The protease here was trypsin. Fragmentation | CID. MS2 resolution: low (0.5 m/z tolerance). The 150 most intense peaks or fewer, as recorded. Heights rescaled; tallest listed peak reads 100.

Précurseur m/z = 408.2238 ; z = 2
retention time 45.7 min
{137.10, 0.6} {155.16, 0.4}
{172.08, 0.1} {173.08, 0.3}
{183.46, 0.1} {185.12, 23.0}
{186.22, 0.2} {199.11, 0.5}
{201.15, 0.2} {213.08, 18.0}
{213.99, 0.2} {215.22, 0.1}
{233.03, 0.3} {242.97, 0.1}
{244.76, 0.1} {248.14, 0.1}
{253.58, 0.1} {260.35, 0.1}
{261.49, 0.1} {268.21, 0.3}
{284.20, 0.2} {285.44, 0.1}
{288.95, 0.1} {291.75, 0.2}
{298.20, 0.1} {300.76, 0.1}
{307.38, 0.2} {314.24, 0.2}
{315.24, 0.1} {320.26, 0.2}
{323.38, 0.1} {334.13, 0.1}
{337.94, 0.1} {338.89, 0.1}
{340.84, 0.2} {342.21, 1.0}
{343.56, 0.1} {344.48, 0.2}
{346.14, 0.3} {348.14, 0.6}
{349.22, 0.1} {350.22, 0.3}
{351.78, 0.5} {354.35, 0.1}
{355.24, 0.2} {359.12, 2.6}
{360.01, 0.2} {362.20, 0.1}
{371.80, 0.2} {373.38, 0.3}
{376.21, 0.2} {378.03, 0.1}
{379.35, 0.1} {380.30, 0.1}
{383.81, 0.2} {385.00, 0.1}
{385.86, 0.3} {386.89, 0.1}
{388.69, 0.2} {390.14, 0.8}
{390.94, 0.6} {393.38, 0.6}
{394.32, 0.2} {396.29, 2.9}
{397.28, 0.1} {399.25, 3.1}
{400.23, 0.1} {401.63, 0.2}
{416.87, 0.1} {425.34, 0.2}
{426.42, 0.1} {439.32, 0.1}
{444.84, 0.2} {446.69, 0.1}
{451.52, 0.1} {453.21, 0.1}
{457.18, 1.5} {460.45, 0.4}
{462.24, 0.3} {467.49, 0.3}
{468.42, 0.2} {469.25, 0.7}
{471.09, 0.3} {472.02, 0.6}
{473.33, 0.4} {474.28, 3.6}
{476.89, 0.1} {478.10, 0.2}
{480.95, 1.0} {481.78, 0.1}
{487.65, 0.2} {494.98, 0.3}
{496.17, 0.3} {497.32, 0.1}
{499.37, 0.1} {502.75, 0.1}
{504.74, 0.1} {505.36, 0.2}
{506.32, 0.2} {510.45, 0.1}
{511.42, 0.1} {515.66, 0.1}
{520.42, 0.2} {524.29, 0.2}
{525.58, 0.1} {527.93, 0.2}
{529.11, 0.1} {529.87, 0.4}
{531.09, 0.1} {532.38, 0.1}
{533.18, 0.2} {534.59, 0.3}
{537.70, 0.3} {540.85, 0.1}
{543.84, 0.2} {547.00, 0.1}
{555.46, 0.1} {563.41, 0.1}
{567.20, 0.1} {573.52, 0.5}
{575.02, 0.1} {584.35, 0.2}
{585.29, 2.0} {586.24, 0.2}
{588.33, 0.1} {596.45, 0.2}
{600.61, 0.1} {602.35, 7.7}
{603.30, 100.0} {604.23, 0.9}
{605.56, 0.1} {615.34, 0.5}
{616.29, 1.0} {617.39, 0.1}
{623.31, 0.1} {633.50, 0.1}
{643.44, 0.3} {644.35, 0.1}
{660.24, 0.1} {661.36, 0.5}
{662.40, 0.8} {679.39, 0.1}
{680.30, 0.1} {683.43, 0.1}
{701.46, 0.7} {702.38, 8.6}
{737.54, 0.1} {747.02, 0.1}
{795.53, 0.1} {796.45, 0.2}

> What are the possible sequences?
LVEDGFK[Label:13C(6)15N(2)]
Match probability: 99%

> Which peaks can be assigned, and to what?
mz,ion
603.30,y5
185.12,a2
213.08,b2
702.38,y6
474.28,y4
399.25,precursor-H2O^2+
359.12,y3
604.23,y5 M+1
360.01,y3 M+1

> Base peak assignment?
m/z 603.30 is y5: the last 5 residues (EDGFK), charge 1+.

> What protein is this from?
Diacetyl reductase [(S)-acetoin forming] (butA, P66775), residues 24 to 30.

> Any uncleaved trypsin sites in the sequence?
Zero.